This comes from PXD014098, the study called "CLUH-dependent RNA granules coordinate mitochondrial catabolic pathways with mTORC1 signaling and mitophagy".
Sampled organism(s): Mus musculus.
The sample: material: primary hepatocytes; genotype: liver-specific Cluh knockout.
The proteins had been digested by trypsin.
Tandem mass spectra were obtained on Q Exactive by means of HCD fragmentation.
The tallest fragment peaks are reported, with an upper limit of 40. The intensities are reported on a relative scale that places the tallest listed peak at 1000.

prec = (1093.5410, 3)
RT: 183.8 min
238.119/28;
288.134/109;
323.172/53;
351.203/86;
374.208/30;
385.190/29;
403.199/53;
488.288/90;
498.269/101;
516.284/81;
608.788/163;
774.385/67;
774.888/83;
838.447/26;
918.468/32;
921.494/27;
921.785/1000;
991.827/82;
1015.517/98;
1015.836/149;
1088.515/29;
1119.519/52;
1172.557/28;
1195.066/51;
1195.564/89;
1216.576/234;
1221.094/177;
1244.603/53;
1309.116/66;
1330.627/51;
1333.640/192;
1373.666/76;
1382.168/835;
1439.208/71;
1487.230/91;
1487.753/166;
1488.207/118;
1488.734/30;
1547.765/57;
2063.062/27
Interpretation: FSAPLPPQPWEGVRDASINPPMC[Carbamidomethyl]LQDVEK (prob. 90%)
Mods: carbamidomethylation on C23
Elemental formula: C146H224N38O44S2
Theoretical neutral mass: 3277.5900 Da
Intensity explained: 53%
Bond coverage: 10 of 28
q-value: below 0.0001
Source protein: Carboxylesterase 3B (Ces3b, Q8VCU1)
Protein positions: 78-106
Organism: Mus musculus
Matched peaks: 288.13 = b3-H2O; 323.17 = int. PPQ; 385.19 = b4-H2O; 403.20 = b4; 488.29 = a5; 498.27 = b5-H2O; 516.28 = b5; 608.79 = y10²⁺; 838.45 = b8; 918.47 = b17²⁺; 991.83 = y26³⁺; 1119.52 = y9; 1172.56 = y20²⁺; 1216.58 = y10; 1221.09 = y21²⁺; 1330.63 = y11; 1333.64 = y23²⁺; 1373.67 = y24-NH3²⁺; 1382.17 = y24²⁺; 1487.23 = y26²⁺; 2063.06 = b19